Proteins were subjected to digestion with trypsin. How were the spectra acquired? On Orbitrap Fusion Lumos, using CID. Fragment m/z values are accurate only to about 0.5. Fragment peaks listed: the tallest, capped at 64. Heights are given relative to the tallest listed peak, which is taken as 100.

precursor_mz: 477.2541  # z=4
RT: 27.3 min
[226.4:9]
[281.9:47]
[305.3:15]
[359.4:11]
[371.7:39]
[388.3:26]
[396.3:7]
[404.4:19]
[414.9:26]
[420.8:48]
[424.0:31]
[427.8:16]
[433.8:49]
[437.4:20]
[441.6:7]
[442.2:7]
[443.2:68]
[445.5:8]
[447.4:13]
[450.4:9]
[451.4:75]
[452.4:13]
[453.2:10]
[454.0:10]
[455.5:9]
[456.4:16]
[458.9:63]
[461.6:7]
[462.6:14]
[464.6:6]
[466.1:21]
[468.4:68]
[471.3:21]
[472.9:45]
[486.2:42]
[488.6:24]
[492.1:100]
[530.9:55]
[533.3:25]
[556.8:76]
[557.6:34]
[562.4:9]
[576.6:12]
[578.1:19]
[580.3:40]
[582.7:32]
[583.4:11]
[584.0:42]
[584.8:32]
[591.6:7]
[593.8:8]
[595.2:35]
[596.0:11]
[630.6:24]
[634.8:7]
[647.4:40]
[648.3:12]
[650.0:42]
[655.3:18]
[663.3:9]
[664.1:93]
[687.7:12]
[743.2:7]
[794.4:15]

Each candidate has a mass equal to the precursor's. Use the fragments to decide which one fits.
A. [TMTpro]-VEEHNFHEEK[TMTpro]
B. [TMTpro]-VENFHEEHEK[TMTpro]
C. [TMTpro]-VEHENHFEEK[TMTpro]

B: [TMTpro]-VENFHEEHEK[TMTpro].

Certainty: 99%
Ions assigned: y3^2 = 359.4, y6^3 = 371.7, b1 = 404.4, y7^3 = 420.8, b8^3 = 443.2, y1 = 451.4, y1 13C = 452.4, y8^3 = 458.9, precursor-18^4 = 472.9, b9^3 = 486.2, y5^2 = 488.6, b6^2 = 530.9, b2 = 533.3, y6^2 = 556.8, y2-18 = 562.4, y2 = 580.3, b7^2 = 595.2, y7^2 = 630.6, b3 = 647.4, b3 13C = 648.3, b8^2 = 664.1, y8^2 = 687.7, b4 = 794.4